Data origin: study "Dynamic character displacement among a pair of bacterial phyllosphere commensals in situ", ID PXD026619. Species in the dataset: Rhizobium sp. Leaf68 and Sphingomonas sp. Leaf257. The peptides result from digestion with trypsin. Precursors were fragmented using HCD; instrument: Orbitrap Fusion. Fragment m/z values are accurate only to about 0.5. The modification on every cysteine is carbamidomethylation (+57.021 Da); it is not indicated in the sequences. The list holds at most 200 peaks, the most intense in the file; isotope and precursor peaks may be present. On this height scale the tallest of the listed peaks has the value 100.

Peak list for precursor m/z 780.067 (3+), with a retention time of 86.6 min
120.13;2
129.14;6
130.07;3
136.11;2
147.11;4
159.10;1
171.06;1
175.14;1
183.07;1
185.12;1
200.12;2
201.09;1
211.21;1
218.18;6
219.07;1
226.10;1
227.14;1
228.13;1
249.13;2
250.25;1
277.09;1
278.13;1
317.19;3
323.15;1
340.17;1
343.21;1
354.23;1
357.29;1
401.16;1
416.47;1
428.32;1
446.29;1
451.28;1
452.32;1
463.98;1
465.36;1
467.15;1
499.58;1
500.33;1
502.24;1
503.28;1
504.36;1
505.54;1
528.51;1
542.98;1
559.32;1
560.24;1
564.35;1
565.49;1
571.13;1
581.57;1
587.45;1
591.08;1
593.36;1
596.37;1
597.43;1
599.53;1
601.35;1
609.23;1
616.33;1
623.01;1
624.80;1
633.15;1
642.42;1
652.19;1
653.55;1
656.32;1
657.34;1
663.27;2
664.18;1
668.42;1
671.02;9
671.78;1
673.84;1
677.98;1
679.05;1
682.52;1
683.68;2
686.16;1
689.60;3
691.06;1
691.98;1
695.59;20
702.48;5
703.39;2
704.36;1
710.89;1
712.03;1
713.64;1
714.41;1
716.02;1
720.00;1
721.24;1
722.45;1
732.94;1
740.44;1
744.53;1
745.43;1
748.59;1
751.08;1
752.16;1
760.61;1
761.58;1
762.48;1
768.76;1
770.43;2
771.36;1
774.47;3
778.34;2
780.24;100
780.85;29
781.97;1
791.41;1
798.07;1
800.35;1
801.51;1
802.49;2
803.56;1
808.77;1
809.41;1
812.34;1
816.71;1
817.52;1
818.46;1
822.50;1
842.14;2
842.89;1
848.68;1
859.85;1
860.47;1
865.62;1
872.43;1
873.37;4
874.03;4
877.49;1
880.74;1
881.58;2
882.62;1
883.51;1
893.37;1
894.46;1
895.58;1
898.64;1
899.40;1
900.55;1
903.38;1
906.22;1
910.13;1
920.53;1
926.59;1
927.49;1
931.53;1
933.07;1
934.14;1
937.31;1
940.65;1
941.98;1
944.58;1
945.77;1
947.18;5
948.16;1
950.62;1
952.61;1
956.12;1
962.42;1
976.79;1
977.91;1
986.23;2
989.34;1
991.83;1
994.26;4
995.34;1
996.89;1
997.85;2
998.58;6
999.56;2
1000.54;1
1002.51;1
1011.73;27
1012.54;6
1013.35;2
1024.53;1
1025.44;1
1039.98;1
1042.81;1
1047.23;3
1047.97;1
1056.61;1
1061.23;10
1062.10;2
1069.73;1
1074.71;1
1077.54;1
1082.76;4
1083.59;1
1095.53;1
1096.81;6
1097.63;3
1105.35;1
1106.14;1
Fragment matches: [(147.11, "y1"), (218.18, "y2"), (317.19, "y3"), (446.29, "y4"), (593.36, "y5"), (722.45, "y6"), (671.02, "y11++"), (228.13, "b2"), (656.32, "b5"), (770.43, "b7"), (998.58, "b9"), (873.37, "b15++"), (947.18, "b16++"), (1011.73, "b17++"), (1061.23, "b18++"), (1096.81, "b19++"), (129.14, "y1-H2O"), (1047.23, "y18-H2O++"), (774.47, "precursor-H2O+++"), (120.13, "F immonium"), (771.36, "b7 isotope"), (999.56, "b9 isotope")]
Peptide matches: {"AREWIGGLDFVSREEFEVAK": "99%"}
Modifications: none
Formula: C106H160N28O32
Share of listed intensity explained: 24%